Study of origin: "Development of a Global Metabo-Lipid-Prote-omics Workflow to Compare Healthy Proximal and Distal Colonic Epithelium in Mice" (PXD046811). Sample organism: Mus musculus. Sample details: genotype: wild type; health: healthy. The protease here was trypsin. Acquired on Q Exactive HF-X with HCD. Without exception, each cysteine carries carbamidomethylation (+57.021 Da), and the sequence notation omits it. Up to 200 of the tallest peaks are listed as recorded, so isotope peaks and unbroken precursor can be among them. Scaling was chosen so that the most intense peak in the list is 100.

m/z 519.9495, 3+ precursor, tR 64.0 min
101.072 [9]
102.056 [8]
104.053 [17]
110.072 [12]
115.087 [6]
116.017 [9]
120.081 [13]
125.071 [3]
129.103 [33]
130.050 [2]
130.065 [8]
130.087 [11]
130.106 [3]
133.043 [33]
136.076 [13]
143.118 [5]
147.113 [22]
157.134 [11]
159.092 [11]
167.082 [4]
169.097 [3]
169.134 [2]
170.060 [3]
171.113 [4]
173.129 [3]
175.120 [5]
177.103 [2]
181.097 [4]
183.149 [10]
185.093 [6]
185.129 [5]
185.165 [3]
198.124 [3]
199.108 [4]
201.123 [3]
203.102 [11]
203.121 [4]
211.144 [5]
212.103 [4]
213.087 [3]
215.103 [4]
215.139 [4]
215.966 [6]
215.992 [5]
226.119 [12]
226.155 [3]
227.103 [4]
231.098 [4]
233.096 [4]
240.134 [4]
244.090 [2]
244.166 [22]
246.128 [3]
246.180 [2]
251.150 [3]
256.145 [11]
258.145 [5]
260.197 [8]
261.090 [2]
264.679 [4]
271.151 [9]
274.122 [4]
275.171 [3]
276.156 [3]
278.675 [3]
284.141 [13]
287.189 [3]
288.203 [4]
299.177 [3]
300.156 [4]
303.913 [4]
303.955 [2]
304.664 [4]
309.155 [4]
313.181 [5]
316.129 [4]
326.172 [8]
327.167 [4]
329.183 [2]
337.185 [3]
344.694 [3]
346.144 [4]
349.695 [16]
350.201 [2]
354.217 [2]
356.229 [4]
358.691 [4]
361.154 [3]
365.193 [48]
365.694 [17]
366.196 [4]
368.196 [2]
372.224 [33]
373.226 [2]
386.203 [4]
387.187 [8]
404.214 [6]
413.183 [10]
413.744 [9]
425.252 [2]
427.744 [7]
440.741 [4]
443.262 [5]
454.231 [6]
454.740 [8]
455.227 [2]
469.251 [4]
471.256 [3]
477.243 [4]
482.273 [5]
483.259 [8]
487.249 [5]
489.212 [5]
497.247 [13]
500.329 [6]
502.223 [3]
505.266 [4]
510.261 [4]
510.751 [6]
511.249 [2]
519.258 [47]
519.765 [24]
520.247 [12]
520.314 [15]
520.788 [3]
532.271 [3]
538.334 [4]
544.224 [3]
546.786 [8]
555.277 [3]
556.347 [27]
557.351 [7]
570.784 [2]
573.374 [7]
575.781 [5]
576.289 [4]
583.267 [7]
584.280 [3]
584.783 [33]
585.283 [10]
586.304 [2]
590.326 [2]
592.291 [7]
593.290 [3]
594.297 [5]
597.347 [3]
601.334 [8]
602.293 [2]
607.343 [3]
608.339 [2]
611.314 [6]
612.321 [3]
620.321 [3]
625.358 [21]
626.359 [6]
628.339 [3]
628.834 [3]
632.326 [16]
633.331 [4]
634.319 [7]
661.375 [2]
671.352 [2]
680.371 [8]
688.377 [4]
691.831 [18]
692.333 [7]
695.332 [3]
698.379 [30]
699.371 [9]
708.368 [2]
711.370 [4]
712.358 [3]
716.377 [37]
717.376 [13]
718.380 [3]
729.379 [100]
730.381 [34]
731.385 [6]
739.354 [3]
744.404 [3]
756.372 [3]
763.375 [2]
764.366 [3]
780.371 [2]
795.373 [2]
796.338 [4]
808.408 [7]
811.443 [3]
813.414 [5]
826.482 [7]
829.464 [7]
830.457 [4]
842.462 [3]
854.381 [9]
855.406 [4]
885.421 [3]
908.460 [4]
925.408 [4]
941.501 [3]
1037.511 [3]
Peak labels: [(147.113, "y1 +K"), (276.156, "y2 +E"), (404.214, "y3 +Q"), (632.326, "y5 +LD"), (729.379, "y6 +P"), (365.193, "y6++"), (842.462, "y7 +I"), (356.229, "b3 +KVQ"), (443.262, "b4 +S"), (556.347, "b5 +L"), (278.675, "b5++"), (716.377, "b6 +C"), (358.691, "b6++"), (829.464, "b7 +I"), (129.103, "y1-H2O"), (130.087, "y1-NH3"), (258.145, "y2-H2O"), (386.203, "y3-H2O"), (387.187, "y3-NH3"), (711.370, "y6-H2O"), (712.358, "y6-NH3"), (211.144, "b2-NH3"), (425.252, "b4-H2O"), (538.334, "b5-H2O"), (688.377, "a6"), (326.172, "PLD internal"), (329.183, "QSL internal"), (361.154, "SLC internal"), (454.231, "PLDQ internal"), (489.212, "QSLC internal"), (101.072, "immonium Q"), (102.056, "immonium E"), (133.043, "immonium C(cam)"), (365.694, "y6++ M+1"), (366.196, "y6++ M+2"), (557.351, "b5 M+1"), (633.331, "y5 M+1"), (717.376, "b6 M+1"), (718.380, "b6 M+2"), (730.381, "y6 M+1"), (731.385, "y6 M+2")]
What it could be: {"KVQSLCIPLDQEK": "99%"}
Modified residues: only the fixed ones
Error: +2.2 ppm
Matched intensity: 35%
Bonds covered: 9 of 12
From protein: Plasmalemma vesicle-associated protein (Plvap, Q91VC4)
Location: 219-231
Taxon: Mus musculus
Another precursor seems to contribute: KRNPEPWEMVDPTQPQK (4+, m/z 520.76): y2 275.171, y3 372.224, y5 601.334, y6 698.379, y7 813.414, b8 1037.511